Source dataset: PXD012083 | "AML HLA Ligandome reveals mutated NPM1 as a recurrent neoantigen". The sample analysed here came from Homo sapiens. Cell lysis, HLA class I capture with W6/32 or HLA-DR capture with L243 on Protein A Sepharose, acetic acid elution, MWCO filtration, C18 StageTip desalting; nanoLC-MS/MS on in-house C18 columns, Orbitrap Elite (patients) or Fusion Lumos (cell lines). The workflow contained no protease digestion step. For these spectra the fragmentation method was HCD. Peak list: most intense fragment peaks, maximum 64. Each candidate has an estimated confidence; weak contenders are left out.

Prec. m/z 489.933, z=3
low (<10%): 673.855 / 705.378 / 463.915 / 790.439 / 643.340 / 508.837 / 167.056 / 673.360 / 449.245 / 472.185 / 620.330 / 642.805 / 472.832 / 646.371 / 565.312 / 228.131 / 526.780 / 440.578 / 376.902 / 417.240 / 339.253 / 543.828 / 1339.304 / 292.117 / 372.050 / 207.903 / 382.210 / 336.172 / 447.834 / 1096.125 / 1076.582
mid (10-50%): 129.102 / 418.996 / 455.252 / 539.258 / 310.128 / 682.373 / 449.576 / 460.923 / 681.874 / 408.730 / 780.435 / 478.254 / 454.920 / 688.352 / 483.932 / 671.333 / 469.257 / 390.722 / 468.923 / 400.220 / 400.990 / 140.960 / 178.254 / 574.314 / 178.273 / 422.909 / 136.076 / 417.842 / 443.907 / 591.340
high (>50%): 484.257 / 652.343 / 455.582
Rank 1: RMKTGNKIRYNS [confident, 99%]
Modifications: none
Chemical formula: C61H106N22O18S
Theoretical neutral mass: 1466.7776 Da
Bonds covered: 6 of 11
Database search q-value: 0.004
Measured neutral mass: 1466.777 Da
Residues whose order the peaks leave open: R1-K3, T4-G5, R9-N11
Peak annotations: immonium Y 136.076; b6-NH3++ 336.172; y6-NH3++ 382.210; y6++ 390.722; b7-NH3++ 400.220; b7++ 408.730; parent-H2O+++ 483.932; parent-NH3+++ 484.257; y9++ 526.780; y4+ 539.258; b5+ 574.314; y5+ 652.343; b6-NH3+ 671.333; b11-NH3++ 673.360; b11++ 681.874; b11++ M+1 682.373; b6+ 688.352; y6+ 780.435